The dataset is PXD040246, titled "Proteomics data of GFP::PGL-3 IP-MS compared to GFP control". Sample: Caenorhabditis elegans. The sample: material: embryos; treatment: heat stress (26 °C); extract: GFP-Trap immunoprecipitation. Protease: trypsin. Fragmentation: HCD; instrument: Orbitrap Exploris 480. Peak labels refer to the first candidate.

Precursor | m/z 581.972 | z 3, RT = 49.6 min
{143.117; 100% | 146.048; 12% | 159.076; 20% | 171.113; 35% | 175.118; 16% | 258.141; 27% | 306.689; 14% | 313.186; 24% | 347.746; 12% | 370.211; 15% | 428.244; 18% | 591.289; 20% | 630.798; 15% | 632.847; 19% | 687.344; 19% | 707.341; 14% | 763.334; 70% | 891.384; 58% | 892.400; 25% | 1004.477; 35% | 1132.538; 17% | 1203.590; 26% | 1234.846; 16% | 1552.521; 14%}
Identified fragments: y(1) at 175.12; y(4) at 591.29; y(6) at 763.33; y(7) at 891.38; y(8) at 1004.48; y(9) at 1132.54; y(10) at 1203.59; b(2) at 171.11; b(3) at 258.14; b(5) at 428.24; a(2) at 143.12; int. SA at 159.08; int. LAQ at 313.19
Peptide call: AVSAVLAQIQGDEWTR, probability 99%
Mods: none
Formula: C76H122N22O25
Calculated mass: 1742.8951 Da
Intensity explained: 73%
Bonds covered: 10 of 15
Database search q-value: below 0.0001
Taxon: Caenorhabditis elegans
Precursor neutral mass: 1742.894 Da